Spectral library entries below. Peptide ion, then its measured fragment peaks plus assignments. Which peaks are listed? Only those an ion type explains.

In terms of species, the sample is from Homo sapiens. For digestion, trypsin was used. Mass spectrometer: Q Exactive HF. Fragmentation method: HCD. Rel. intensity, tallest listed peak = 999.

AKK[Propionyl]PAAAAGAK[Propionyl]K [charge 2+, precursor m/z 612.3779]
129.103 211 y1-18
130.087 25 y1-17
147.113 35 y1
200.140 110 b2
282.183 18 internal-K[Propionyl]P
313.224 33 y2-18
331.236 71 y2
353.217 22 internal-K[Propionyl]PA
366.251 208 b3-18
382.210 19 internal-PAAAA
384.262 503 b3
402.270 24 y3
420.752 40 y9^2
459.293 72 y4
512.812 190 y10^2
530.331 84 y5
576.859 28 y11^2
601.370 71 y6
672.406 71 y7
743.444 56 y8
822.483 37 b9
840.496 999 y9
1024.619 115 y10
Match confidence: 90%

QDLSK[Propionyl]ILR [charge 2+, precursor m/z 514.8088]
84.045 149 Q-17 immonium
86.097 999 L/I immonium
101.072 145 a1
175.120 370 y1
216.099 60 a2
226.083 190 b2-18
227.066 74 b2-17
244.092 111 b2
254.150 117 internal-SK[Propionyl]-18
271.177 71 y2-17
272.162 60 internal-SK[Propionyl]
288.203 251 y2
336.726 77 y5^2
401.288 349 y3
427.186 57 b4-17
505.804 913 precursor-18^2
585.410 263 y4
672.443 574 y5
785.525 334 y6
900.551 185 y7
Match confidence: 90%